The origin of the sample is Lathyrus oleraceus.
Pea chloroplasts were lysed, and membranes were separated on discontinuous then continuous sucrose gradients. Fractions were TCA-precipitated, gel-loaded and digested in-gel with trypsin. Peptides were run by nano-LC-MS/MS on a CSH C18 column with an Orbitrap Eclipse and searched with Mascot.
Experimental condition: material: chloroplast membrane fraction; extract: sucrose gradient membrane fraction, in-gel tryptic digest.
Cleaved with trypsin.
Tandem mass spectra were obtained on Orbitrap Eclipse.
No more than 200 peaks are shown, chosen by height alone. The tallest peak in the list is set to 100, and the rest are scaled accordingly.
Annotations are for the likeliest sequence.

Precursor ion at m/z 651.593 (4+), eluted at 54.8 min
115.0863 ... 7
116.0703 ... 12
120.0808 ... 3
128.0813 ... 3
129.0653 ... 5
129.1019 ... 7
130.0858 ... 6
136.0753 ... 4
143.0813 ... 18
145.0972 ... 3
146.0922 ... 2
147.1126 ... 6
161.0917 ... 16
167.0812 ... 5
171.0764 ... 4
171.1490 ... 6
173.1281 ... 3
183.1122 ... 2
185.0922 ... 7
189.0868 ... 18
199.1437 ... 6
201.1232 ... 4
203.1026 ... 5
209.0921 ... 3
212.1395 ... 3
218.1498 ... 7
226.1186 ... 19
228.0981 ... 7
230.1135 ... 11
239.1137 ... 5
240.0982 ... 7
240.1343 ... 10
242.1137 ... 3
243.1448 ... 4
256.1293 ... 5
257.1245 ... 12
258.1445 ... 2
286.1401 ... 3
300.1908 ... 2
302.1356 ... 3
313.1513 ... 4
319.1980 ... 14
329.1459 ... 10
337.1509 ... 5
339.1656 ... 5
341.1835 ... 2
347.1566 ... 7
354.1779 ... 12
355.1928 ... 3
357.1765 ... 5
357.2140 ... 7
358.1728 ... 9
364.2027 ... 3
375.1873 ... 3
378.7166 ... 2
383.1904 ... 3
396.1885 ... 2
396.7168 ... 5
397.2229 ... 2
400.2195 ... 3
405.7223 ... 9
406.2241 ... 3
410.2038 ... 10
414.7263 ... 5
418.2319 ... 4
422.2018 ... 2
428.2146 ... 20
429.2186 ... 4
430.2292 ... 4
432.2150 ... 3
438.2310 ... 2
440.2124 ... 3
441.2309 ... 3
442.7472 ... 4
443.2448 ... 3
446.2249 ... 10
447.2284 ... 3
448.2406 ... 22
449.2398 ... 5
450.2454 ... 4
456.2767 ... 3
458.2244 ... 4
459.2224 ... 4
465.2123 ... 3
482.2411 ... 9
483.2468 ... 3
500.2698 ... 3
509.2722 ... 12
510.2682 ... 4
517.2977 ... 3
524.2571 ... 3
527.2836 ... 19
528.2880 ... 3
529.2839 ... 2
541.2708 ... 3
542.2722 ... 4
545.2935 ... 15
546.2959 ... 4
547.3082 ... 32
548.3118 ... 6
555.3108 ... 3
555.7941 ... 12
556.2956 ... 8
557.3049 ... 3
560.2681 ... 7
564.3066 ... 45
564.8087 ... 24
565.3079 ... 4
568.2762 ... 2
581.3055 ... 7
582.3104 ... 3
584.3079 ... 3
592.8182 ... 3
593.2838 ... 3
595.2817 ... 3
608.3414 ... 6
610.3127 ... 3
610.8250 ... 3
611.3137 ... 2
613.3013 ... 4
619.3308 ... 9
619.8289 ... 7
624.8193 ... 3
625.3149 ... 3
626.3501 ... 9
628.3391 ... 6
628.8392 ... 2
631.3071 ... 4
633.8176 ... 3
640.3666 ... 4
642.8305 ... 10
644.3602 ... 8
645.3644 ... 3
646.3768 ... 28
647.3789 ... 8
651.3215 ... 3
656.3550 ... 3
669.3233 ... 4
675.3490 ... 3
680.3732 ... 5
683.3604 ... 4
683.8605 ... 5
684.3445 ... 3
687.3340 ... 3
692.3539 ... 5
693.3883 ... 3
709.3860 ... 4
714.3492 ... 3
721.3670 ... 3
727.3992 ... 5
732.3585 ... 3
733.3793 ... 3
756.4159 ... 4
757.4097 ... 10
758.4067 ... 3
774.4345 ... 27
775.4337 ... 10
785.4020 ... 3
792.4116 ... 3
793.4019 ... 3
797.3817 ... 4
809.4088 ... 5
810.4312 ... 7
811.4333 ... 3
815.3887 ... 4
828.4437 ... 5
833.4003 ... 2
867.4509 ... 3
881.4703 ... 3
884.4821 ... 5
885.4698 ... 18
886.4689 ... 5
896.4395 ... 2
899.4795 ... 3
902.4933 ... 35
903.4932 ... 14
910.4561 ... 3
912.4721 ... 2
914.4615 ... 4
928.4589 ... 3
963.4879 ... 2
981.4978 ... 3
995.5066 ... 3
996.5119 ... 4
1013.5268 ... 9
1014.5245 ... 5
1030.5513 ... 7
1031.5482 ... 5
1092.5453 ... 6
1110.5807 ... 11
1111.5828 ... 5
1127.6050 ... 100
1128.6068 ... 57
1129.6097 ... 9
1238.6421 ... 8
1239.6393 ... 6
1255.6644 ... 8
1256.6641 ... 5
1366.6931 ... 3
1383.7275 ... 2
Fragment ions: 129.1019 -> y1-H2O, 130.0858 -> y1-NH3, 147.1126 -> y1, 161.0917 -> a2, 171.0764 -> b2-H2O, 171.1490 -> int VV-CO, 185.0922 -> int TT-H2O, 189.0868 -> b2, 199.1437 -> int VV, 201.1232 -> y2-NH3, 203.1026 -> int TT, 218.1498 -> y2, 226.1186 -> int QP, 228.0981 -> b3-H2O, 230.1135 -> int TQ, 240.1343 -> int GTV-H2O, 257.1245 -> int QQ, 258.1445 -> int GTV, 300.1908 -> int TVV, 302.1356 -> int ETA, 319.1980 -> y3, 329.1459 -> b4-H2O, 347.1566 -> b4, 354.1779 -> int QQP, 357.2140 -> int GTVV, 358.1728 -> int TQQ, 375.1873 -> int TTAT, 378.7166 -> y7-H2O++, 418.2319 -> a5, 428.2146 -> b5-H2O, 429.2186 -> b5-H2O isotope, 430.2292 -> y4-H2O, 442.7472 -> y8-H2O++, 443.2448 -> y8-H2O++ isotope, 446.2249 -> b5, 447.2284 -> b5 isotope, 448.2406 -> y4, 449.2398 -> y4 isotope, 459.2224 -> int TTQQ, 517.2977 -> a6, 527.2836 -> b6-H2O, 528.2880 -> b6-H2O isotope, 545.2935 -> b6, 546.2959 -> b6 isotope, 547.3082 -> y5, 548.3118 -> y5 isotope, 555.7941 -> y10-NH3++, 556.2956 -> y10-NH3++ isotope, 564.3066 -> y10++, 564.8087 -> y10++ isotope, 565.3079 -> y10++ 2nd isotope, 581.3055 -> int PQQQV, 582.3104 -> int PQQQV isotope, 619.3308 -> y11-H2O++, 619.8289 -> y11-H2O++ isotope, 626.3501 -> b7-H2O, 628.3391 -> y11++, 628.8392 -> y11++ isotope, 644.3602 -> b7, 645.3644 -> b7 isotope, 646.3768 -> y6, 647.3789 -> y6 isotope, 680.3732 -> int PQQQVV, 683.3604 -> y12-H2O++, 683.8605 -> y12-H2O++ isotope, 727.3992 -> b8-H2O, 757.4097 -> y7-NH3, 758.4067 -> y7-NH3 isotope, 774.4345 -> y7, 775.4337 -> y7 isotope, 828.4437 -> b9-H2O, 884.4821 -> y8-H2O, 885.4698 -> y8-NH3, 886.4689 -> y8-NH3 isotope, 899.4795 -> b10-H2O, 902.4933 -> y8, 903.4932 -> y8 isotope, 1013.5268 -> y9-NH3, 1014.5245 -> y9-NH3 isotope, 1030.5513 -> y9, 1031.5482 -> y9 isotope, 1110.5807 -> y10-NH3, 1111.5828 -> y10-NH3 isotope, 1127.6050 -> y10, 1128.6068 -> y10 isotope, 1129.6097 -> y10 2nd isotope, 1238.6421 -> y11-NH3, 1239.6393 -> y11-NH3 isotope, 1255.6644 -> y11, 1256.6641 -> y11 isotope, 1366.6931 -> y12-NH3, 1383.7275 -> y12
Best candidate: STGTVVVTTATTTQQPQQQVVETAK
P(correct): 0.99
Modified residues: none
Formula: C109H187N31O42
Calculated mass: 2602.3450 Da
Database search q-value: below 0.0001
Protein: Uncharacterized protein (KIW84_064789, A0A9D4WFA7)
Residues: 31-55
Organism: Pisum sativum
Order not shown by the fragments: S1-T2, G3-T4, T8-T13